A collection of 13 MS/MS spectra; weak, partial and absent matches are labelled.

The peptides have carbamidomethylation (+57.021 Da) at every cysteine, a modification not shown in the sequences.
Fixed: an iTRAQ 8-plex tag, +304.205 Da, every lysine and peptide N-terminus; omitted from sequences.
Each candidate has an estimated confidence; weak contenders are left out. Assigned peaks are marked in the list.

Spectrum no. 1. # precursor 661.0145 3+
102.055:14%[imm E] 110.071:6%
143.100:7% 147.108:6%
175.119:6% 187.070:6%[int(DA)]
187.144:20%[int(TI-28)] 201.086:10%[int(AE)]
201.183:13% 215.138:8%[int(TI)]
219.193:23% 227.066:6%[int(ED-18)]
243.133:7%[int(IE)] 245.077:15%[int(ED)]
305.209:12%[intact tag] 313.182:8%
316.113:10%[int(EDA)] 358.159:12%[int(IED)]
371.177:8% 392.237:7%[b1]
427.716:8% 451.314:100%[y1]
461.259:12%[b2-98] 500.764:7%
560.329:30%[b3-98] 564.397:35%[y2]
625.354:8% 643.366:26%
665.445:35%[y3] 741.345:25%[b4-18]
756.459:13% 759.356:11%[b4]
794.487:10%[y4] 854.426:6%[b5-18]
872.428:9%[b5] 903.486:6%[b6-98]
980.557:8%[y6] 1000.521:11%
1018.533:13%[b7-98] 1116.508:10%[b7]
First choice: SS[+79.9663]VTIEDAETLK 95%; or S[+79.9663]SVTIEDAETLK 5%
The fragments leave the site open.
Mods: phosphorylation on S2 | Mass error: -3.1 ppm | Bond coverage: 9 of 11 | Residues whose order the peaks leave open: S2-T4

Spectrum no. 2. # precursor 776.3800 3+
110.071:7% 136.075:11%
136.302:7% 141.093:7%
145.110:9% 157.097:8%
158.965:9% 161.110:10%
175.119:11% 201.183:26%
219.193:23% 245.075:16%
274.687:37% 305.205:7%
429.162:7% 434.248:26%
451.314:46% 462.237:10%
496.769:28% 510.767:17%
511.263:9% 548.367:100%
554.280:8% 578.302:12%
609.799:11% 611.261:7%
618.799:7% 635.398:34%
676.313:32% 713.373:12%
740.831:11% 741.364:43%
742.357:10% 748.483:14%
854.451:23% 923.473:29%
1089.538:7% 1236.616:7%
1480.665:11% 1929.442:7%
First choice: unassigned

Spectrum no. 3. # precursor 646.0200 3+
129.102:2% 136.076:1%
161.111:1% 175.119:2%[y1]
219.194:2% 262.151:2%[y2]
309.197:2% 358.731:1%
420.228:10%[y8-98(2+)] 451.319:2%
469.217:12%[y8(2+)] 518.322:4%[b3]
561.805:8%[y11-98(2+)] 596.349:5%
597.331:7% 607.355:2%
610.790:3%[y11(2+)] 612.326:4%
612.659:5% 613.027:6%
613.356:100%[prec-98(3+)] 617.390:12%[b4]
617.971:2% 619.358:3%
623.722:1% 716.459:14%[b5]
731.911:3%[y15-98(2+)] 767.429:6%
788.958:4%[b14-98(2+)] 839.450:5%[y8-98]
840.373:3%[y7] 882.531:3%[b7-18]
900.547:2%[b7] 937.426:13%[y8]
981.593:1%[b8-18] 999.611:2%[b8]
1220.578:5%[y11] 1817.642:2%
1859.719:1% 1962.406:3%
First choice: AAAVVPSVPPSRAS[+79.9663]SR 85%; or AAAVVPSVPPS[+79.9663]RASSR 10%
The fragments leave the site open.
Mods: phosphorylation on S14 | Mass error: +7.0 ppm | Bond coverage: 8 of 15 | Residues whose order the peaks leave open: A1-A3, P6-S7, P10-S14

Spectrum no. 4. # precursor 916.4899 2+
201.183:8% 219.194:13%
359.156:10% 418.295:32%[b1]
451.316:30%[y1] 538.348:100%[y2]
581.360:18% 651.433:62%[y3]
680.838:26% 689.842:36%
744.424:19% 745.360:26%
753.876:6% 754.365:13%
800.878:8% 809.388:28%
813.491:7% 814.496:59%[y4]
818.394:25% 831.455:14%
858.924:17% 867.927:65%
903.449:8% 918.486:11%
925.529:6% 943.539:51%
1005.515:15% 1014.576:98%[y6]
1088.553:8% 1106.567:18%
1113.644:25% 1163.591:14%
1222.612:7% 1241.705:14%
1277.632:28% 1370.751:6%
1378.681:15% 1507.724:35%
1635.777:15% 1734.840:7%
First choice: LP[+15.9949]DGDP[+15.9949]SYISK 99%
Mods: oxidation on P2 and oxidation on P6 | Mass error: -9.4 ppm | Bond coverage: 6 of 10 | Residues whose order the peaks leave open: P2-D5, P6-S7

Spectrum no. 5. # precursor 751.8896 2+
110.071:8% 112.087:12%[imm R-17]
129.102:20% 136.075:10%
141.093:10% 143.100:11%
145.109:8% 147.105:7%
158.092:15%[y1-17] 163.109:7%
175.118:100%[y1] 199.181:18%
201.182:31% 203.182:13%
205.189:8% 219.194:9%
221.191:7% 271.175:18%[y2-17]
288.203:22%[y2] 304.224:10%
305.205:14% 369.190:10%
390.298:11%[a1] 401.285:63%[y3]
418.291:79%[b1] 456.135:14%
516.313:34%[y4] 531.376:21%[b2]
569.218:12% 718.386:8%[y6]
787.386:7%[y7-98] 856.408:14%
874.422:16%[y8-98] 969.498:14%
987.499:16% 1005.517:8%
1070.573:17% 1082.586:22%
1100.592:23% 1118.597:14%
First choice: LISS[+79.9663]SDDLLR 70%; or LISSS[+79.9663]DDLLR 20%; or LIS[+79.9663]SSDDLLR 10%
The fragments leave the site open.

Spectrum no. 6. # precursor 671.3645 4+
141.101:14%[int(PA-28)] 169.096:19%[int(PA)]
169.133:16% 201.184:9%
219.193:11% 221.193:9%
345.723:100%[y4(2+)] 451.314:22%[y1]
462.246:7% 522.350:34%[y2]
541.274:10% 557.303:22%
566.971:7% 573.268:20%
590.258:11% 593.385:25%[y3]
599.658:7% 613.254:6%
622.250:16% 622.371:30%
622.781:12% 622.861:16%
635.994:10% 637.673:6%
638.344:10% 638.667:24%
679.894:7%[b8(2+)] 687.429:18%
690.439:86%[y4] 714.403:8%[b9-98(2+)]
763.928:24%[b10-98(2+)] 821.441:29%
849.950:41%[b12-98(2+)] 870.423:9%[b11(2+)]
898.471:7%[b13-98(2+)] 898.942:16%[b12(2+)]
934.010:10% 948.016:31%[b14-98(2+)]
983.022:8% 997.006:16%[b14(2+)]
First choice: STSATSSKS[+79.9663]VDGPVPAAK 40%; or S[+79.9663]TSATSSKSVDGPVPAAK 15%; or STSATSS[+79.9663]KSVDGPVPAAK 10%; or STS[+79.9663]ATSSKSVDGPVPAAK 10%
The fragments leave the site open.

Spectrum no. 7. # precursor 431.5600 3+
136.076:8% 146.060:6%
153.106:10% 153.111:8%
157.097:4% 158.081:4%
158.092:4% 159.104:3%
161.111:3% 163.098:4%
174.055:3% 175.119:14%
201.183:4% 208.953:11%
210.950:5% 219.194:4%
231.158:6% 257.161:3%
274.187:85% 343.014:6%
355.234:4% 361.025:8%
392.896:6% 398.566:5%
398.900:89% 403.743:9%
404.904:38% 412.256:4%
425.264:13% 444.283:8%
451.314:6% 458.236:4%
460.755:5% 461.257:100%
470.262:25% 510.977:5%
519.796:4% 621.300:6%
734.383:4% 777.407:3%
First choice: no reliable match

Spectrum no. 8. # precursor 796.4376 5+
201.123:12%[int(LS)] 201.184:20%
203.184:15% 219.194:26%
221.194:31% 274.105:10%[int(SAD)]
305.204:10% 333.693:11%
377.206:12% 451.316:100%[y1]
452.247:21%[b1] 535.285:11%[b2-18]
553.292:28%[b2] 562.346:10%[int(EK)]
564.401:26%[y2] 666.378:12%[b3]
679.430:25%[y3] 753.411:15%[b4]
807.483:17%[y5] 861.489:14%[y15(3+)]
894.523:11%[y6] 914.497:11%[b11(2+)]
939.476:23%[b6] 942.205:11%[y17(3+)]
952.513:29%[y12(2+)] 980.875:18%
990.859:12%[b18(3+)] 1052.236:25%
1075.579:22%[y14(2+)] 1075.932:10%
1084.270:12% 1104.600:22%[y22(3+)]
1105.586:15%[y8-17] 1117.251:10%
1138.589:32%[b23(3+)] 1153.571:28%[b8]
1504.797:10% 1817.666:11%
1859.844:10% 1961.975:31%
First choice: M[+15.9949]TLSADVDLEKFVM[+15.9949]SKDDLSGADIK as its M+1 isotope 99%
Mods: oxidation on M1 and oxidation on M14 | Bond coverage: 15 of 24 | Residues whose order the peaks leave open: A5-D6, V7-D8, L9-E10, F12-V13, M14-D18, G21-A22

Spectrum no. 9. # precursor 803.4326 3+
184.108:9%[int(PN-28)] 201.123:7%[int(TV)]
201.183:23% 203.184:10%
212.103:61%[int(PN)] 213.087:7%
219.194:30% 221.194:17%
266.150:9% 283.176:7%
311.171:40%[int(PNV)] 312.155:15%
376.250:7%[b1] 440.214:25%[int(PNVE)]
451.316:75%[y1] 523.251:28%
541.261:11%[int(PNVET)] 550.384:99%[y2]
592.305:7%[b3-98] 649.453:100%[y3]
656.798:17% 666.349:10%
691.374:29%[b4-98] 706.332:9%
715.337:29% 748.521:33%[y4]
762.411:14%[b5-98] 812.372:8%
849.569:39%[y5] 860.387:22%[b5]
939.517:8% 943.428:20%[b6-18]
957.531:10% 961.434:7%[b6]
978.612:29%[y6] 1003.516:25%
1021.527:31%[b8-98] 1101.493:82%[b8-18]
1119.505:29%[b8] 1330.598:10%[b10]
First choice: AM[+15.9949]S[+79.9663]VATGTPNVETVVVK as its M+1 isotope 99%
Mods: oxidation on M2 and phosphorylation on S3 | Bond coverage: 11 of 16 | Residues whose order the peaks leave open: M2-A5, G7-T8, P9-N10

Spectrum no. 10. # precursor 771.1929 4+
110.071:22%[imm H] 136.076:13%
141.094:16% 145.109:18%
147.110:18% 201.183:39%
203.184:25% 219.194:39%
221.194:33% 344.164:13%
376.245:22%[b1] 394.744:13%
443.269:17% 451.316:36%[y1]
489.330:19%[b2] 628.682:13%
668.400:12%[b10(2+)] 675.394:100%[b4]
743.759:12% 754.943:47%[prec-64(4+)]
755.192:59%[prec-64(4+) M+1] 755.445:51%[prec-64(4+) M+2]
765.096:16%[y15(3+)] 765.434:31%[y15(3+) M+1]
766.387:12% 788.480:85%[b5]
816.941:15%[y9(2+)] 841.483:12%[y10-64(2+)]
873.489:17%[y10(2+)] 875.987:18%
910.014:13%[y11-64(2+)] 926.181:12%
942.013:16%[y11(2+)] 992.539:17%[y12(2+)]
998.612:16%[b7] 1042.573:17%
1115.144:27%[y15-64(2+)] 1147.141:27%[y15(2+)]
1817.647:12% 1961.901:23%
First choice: AIADIPIVTHIQKESSGM[+15.9949]NK as its M+1 isotope 99%
Mods: oxidation on M18 | Bond coverage: 10 of 19 | Residues whose order the peaks leave open: A3-D4, P6-I7, Q12-N19

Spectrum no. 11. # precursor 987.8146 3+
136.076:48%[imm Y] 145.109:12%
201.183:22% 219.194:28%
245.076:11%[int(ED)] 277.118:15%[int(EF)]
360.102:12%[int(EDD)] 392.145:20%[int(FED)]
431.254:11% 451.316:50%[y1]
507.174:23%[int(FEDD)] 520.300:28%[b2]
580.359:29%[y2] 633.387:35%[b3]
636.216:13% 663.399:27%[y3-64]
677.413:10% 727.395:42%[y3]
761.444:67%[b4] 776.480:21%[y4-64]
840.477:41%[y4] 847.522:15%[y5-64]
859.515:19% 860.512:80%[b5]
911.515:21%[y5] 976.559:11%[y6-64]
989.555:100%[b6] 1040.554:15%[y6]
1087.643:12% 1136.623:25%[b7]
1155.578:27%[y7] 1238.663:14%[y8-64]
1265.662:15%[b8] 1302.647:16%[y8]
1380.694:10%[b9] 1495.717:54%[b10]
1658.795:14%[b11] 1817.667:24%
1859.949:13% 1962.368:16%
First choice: SQLQVEFEDDYFDEALM[+15.9949]EK as its M+1 isotope 99%
Mods: oxidation on M17 | Bond coverage: 17 of 18 | Residues whose order the peaks leave open: S1-Q2

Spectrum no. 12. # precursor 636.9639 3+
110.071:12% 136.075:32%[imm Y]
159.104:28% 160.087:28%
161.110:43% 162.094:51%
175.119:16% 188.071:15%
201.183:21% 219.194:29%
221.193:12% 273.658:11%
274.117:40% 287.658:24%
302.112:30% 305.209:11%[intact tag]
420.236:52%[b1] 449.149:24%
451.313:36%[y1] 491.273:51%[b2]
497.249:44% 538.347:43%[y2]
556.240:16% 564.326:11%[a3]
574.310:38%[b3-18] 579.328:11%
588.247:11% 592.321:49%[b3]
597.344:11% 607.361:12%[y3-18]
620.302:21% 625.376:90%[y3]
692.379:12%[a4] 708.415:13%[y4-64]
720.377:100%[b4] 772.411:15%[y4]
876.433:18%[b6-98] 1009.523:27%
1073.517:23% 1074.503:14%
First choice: DATQS[+79.9663]SYM[+15.9949]SSK 60%; or DATQSS[+79.9663]YM[+15.9949]SSK 35%
The fragments leave the site open.

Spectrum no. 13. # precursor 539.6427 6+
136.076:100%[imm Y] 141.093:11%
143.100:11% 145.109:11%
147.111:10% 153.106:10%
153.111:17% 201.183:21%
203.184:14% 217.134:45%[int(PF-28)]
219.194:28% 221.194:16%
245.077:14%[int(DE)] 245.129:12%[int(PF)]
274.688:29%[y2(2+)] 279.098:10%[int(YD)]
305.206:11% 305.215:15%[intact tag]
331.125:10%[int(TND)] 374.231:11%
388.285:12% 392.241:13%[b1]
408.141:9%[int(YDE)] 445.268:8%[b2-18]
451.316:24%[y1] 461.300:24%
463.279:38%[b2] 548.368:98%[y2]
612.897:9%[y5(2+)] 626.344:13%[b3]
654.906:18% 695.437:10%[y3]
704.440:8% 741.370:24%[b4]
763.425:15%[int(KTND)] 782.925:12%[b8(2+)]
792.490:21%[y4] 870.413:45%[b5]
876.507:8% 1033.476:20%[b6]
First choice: SAYDEYVKTNDIKPFPK as its M+1 isotope 75%; or SAYDEYVKTN[+0.9840]DIKPFPK 25%
A deamidated peptide is hard to tell from a heavier isotope of the unmodified one.

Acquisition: The sample was prepared from Phaeodactylum tricornutum. Trypsin digestion, iTRAQ 8-plex labelling, fractionation, IMAC phosphopeptide enrichment for phospho runs, LC-MS/MS on LTQ Orbitrap Velos or Velos Pro. For these measurements the instrument was LTQ Orbitrap Velos.